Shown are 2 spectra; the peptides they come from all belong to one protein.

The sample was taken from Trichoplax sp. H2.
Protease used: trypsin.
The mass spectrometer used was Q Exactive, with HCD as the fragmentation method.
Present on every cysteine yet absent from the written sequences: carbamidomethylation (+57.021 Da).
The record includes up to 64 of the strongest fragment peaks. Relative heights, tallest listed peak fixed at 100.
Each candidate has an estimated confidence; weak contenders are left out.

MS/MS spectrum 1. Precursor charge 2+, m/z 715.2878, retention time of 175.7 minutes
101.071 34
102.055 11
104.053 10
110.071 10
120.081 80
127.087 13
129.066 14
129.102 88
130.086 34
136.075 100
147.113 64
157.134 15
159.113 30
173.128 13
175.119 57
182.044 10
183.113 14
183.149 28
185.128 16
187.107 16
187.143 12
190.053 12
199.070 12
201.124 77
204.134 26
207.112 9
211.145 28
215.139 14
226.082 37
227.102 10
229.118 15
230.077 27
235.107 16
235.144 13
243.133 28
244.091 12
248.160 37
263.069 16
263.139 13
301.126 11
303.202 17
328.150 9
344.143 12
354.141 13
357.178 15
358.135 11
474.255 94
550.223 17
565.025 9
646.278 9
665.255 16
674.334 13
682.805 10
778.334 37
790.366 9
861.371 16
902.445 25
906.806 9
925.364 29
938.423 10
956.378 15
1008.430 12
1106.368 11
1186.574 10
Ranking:
1. GANDFM(ox)LDEMDR: almost certain, 99%
Ion assignments:
ion	m/z
Imm-F	120.081
y1	175.119
y6	778.334
b3-NH3	226.082
a2	101.071
y7	925.364
y4	550.223
y7-CH4SO	861.371
y5	665.255
b2	129.066
Imm-E	102.055
b4	358.135
Imm-M	104.053

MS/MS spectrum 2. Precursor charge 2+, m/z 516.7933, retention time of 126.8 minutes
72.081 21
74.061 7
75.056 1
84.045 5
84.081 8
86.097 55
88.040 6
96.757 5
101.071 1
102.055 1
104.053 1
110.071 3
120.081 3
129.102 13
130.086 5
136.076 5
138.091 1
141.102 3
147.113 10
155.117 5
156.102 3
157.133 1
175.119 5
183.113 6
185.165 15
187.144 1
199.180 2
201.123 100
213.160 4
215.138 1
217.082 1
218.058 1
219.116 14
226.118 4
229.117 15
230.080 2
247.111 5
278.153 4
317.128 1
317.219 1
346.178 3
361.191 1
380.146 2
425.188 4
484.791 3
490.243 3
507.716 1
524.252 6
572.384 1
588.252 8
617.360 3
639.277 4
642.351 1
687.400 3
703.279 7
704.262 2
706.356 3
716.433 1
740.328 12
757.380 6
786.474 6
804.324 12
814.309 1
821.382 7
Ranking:
1. M(ox)VVDAALAVK: almost certain, 98%
Ion assignments:
ion	m/z
Imm-L/I	86.097
Imm-V	72.081
a2	219.116
y1-H2O	129.102
y1	147.113
Imm-K-NH3	84.081
y8	786.474
b2-CH4SO	183.113
Imm-D	88.040
b2	247.111
y1-NH3	130.086
precursor-CH4SO++	484.791
y7	687.400
b3	346.178
Imm-M	104.053
y6	572.384
y3	317.219
Apparently also in the isolation window: DLTDYM(ox)MK, 2+, precursor 516.72. Ions: b2 229.117, y2 278.153, y3 425.188, y4 588.252, y5 703.279, y6 804.324

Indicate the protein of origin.
T-complex protein 1 subunit alpha (TRIADDRAFT_63350, B3S2A0, Trichoplax adhaerens).

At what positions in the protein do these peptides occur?
MVVDAALAVK (174-183), GANDFMLDEMDR (382-393).

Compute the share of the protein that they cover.
Of 557 residues, they cover 22 (4%).